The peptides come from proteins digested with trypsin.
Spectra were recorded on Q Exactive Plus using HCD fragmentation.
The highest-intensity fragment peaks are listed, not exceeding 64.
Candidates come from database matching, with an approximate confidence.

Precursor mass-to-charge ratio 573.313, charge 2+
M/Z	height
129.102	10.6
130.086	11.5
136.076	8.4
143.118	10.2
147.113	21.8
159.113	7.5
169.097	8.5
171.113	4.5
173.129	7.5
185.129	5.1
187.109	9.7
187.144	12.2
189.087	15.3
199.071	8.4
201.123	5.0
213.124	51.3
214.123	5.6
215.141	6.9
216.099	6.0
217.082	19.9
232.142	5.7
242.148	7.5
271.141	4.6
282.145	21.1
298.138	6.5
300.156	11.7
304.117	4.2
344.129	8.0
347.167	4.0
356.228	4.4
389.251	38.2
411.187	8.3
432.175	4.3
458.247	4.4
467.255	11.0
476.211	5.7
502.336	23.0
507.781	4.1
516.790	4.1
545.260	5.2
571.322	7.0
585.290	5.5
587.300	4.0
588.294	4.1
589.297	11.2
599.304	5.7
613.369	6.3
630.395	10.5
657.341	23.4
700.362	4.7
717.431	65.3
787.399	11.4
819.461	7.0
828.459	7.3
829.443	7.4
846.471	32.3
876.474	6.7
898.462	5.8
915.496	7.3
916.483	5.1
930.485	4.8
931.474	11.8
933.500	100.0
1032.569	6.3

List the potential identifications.
* [+42.0106]-AVSESQLK[+114.0429]K | 99%

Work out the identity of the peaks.
129.102 y1-H2O
130.086 y1-NH3
147.113 y1
159.113 int. VS-CO
169.097 int. VS-H2O
185.129 a2
187.109 int. VS
189.087 int. SE-CO
199.071 int. SE-H2O
213.124 b2
216.099 int. SQ
217.082 int. SE
242.148 int. QL
282.145 b3-H2O
300.156 b3
304.117 int. SES
356.228 int. LK[+114.0429]
389.251 y2
411.187 b4-H2O
432.175 int. SESQ
458.247 y7-H2O++
467.255 y7++
502.336 y3
507.781 y8-H2O++
516.790 y8++
571.322 int. SQLK[+114.0429]
613.369 y4-NH3
630.395 y4
717.431 y5
828.459 y6-H2O
829.443 y6-NH3
846.471 y6
915.496 y7-H2O
916.483 y7-NH3
933.500 y7
1032.569 y8

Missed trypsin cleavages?
Count: 0.

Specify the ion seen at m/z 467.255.
The ion observed at m/z 467.255 is y7++. It represents the last 7 residues (SESQLKK), charge 2+.

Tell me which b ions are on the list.
b2 and b3.